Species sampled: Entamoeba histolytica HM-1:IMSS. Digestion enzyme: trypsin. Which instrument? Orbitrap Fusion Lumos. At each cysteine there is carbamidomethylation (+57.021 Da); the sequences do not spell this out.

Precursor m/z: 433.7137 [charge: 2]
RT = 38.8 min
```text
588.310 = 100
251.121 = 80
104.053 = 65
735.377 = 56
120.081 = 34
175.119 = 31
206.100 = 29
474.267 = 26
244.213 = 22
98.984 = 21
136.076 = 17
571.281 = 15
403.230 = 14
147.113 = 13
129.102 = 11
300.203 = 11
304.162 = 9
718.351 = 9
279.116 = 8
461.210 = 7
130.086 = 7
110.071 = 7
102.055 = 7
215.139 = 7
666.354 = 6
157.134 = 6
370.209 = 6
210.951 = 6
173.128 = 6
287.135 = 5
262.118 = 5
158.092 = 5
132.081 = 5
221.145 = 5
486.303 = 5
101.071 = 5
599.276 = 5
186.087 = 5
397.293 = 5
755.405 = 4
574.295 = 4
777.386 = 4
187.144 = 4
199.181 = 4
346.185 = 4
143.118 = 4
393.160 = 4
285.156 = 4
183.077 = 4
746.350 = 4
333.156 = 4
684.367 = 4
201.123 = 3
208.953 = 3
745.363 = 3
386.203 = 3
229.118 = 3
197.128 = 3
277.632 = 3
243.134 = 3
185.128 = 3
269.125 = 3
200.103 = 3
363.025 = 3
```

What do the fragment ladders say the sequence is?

Precursor at m/z 433.7137 and 2+, hence neutral mass 865.413 Da.

y series | from C-terminus | start H2O + H+ (19.018):
y1 175.119: +156.101 = R
y2 304.162: +129.043 = E
y3 403.230: +99.068 = V
y4 474.267: +71.037 = A
y5 588.310: +114.043 = N
y6 735.377: +147.067 = F
Gap from the last y ion to MH+: 131.04 = M

With a proton (1.007) as the starting point, the b ladder from the N-terminus reads:
b2 279.116: +278.109 = a gap consistent with D + Y, or F + M
b3 393.160: +114.044 = N

Assigned peptide MFNAVER, theoretical mass 865.412 Da.

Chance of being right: 99%
Peak labels: 175.119 is y1, 304.162 is y2, 403.230 is y3, 474.267 is y4, 588.310 is y5, 735.377 is y6, 279.116 is b2, 393.160 is b3, 158.092 is y1-NH3, 287.135 is y2-NH3, 386.203 is y3-NH3, 571.281 is y5-NH3, 718.351 is y6-NH3, 251.121 is a2, 186.087 is internal-NA, 201.123 is internal-VE-CO, 229.118 is internal-VE, 262.118 is internal-FN, 285.156 is internal-NAV, 333.156 is internal-FNA, 102.055 is Imm-E, 104.053 is Imm-M, 120.081 is Imm-F